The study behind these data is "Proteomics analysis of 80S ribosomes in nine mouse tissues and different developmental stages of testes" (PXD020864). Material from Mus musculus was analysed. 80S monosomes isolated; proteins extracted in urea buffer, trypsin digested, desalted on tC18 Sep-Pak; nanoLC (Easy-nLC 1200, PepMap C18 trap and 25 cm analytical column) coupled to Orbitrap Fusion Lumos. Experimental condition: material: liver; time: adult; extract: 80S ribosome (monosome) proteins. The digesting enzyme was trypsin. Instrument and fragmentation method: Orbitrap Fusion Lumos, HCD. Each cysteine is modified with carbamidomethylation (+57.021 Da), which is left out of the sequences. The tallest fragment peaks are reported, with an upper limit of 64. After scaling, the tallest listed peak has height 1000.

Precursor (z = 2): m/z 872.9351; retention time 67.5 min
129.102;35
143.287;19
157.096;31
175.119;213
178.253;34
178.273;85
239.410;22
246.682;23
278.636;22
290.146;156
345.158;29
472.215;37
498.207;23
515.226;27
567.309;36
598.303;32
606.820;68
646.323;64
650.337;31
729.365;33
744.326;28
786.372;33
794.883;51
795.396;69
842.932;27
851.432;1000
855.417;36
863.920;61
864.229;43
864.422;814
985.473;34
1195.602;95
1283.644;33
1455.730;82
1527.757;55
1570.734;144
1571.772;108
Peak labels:
- 175.119: y1
- 290.146: y2
- 646.323: y5
- 606.820: y10++
- 650.337: y11++
- 729.365: y13++
- 794.883: y14++
- 157.096: b1
- 345.158: b3
- 1455.730: b13
- 1570.734: b14
- 472.215: y4-H2O
- 744.326: y6-NH3
- 985.473: y8-NH3
- 1195.602: y10-NH3
- 598.303: y10-NH3++
- 1571.772: y14-NH3
- 786.372: y14-NH3++
- 515.226: b5-H2O
- 129.102: a1
- 863.920: precursor-H2O++
- 864.422: precursor-NH3++
- 567.309: PLQID internal
First choice: (+43.01)-IMGTSPLQIDRAEDR (prob. 90%)
PTMs: carbamylation on the N-terminus
Chemical formula: C71H121N23O26S
Intensity explained: 60%
Bond coverage: 8 of 14
Protein match: Carbamoyl-phosphate synthase [ammonia], mitochondrial (Cps1, Q8C196)
Residues: 1075-1089
Measured neutral mass: 1743.856 Da
Order taken from the database: P6-D10, R11-E13